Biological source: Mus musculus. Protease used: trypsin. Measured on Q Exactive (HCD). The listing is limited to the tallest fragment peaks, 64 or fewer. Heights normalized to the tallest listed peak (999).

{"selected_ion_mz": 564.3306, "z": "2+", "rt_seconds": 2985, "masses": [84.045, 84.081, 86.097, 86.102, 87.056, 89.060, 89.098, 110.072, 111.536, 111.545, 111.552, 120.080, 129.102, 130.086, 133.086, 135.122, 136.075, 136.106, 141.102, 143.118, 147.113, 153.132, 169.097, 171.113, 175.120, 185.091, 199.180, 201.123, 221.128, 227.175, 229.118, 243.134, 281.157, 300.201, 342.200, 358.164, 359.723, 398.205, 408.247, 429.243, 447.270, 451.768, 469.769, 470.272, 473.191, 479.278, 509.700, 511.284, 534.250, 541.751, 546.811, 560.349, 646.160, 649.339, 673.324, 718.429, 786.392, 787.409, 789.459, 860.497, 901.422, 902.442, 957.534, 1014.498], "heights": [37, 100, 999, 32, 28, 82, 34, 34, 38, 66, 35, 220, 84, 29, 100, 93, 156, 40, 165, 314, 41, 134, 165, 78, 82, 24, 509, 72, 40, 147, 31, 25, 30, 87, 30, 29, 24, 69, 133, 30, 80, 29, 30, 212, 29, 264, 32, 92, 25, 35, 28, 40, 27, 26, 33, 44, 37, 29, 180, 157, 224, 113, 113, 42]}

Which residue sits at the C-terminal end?
Residue: lysine (K).

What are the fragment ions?
153.132 (y1+) | 300.201 (y2+) | 447.270 (y3+) | 560.349 (y4+) | 789.459 (y6+) | 860.497 (y7+) | 479.278 (y8++) | 171.113 (b2+) | 135.122 (y1-H2O+) | 136.106 (y1-NH3+) | 470.272 (y8-H2O++) | 143.118 (a2+) | 141.102 (PA-CO internal) | 169.097 (PA internal) | 398.205 (PATQ internal) | 511.284 (PATQI internal) | 84.045 (Imm-Q-NH3) | 86.097 (Imm-L/I) | 120.080 (Imm-F)

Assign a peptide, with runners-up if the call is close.
AVPATQIFFK[Label:13C(6)] - 99%

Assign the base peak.
Identity of m/z 86.097: Imm-L/I - the immonium ion of leucine or isoleucine.

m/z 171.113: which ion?
m/z 171.113, ion b2+, the first 2 residues (AV), charge 1+.

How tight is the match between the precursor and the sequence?
The error is -1.4 ppm relative to the theoretical m/z of 564.3314.